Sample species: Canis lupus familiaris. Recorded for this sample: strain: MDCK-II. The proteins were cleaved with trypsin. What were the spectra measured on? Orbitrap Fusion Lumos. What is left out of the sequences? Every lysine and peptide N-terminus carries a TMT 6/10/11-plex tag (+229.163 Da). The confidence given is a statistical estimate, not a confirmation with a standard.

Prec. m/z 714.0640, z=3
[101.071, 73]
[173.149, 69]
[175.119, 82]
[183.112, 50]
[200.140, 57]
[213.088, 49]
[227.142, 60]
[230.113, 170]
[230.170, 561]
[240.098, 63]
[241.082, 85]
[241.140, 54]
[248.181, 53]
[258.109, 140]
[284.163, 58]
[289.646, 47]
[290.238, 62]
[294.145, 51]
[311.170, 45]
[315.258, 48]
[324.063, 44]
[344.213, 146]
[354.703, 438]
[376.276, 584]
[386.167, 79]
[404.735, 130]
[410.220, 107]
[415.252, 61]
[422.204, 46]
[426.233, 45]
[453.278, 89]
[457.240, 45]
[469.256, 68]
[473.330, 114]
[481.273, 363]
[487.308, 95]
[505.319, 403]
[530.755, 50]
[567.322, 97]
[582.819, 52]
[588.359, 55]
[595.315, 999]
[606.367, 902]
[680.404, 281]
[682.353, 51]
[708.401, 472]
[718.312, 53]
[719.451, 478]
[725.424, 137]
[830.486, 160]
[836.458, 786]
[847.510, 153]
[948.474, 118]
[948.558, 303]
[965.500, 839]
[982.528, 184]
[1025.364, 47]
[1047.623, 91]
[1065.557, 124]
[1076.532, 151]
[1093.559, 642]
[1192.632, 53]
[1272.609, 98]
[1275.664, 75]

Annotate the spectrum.
Imm-Q 101.071; int(TQ) 230.113; intact tag 230.170; int(QE-H2O) 240.098; b(2)^2 241.140; int(QE) 258.109; b(3)-NH3^2 289.646; b(1) 344.213; b(4)^2 354.703; y(1) 376.276; int(QEQ) 386.167; b(5)-NH3^2 410.220; y(5)-H2O^2 415.252; a(2) 453.278; int(QVTQ) 457.240; b(2) 481.273; y(2)-H2O 487.308; y(2) 505.319; a(3) 567.322; y(3)-H2O 588.359; b(3) 595.315; y(3) 606.367; a(4) 680.404; b(4) 708.401; y(4) 719.451; y(5)-NH3 830.486; b(5) 836.458; y(5) 847.510; b(6)-NH3 948.474; y(6) 948.558; b(6) 965.500; y(7) 1047.623; b(7)-NH3 1076.532; b(7) 1093.559; b(8) 1192.632; b(9)-H2O 1275.664

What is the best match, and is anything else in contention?
NHNLQEQVTQLTEK
Match confidence: 0.99